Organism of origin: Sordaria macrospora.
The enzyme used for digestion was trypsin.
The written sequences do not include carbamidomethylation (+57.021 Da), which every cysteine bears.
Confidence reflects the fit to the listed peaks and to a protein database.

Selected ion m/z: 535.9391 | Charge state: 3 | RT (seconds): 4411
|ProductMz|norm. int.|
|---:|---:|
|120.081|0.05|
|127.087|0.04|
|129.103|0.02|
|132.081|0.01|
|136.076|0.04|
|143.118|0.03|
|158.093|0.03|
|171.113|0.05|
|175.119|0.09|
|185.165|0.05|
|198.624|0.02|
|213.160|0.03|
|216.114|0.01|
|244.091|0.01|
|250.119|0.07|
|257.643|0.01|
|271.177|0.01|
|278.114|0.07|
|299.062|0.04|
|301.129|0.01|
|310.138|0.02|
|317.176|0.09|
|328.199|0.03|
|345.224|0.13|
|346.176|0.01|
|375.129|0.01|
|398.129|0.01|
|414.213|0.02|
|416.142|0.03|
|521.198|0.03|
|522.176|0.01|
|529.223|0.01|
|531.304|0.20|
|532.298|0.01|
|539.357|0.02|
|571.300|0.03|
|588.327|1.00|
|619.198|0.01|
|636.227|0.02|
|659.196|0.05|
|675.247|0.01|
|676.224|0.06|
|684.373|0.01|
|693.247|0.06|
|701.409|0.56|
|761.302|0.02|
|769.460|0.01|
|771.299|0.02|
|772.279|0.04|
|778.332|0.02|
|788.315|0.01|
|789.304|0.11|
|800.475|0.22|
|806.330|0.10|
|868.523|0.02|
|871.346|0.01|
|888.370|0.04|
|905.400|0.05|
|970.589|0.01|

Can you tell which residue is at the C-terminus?
R, that is, arginine.

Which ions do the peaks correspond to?
175.12 [y1]; 345.22 [y3]; 531.30 [y4]; 588.33 [y5]; 701.41 [y6]; 800.48 [y7]; 970.59 [y9]; 278.11 [b2]; 521.20 [b4]; 636.23 [b5]; 693.25 [b6]; 806.33 [b7]; 905.40 [b8]; 158.09 [y1-NH3]; 271.18 [y2-NH3]; 328.20 [y3-NH3]; 257.64 [y4-NH3²⁺]; 571.30 [y5-NH3]; 375.13 [b3-NH3]; 619.20 [b5-NH3]; 676.22 [b6-NH3]; 788.32 [b7-H2O]; 789.30 [b7-NH3]; 888.37 [b8-NH3]; 250.12 [a2]; 778.33 [a7]; 143.12 [internal GI-CO]; 171.11 [internal GI]; 185.17 [internal IV-CO]; 213.16 [internal IV]; 244.09 [internal NE]; 301.13 [internal GWG]; 414.21 [internal LGWG]; 416.14 [internal NEDG]; 136.08 [immonium Y]

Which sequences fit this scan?
#1 NYNEDGIVLGWGLR | 99%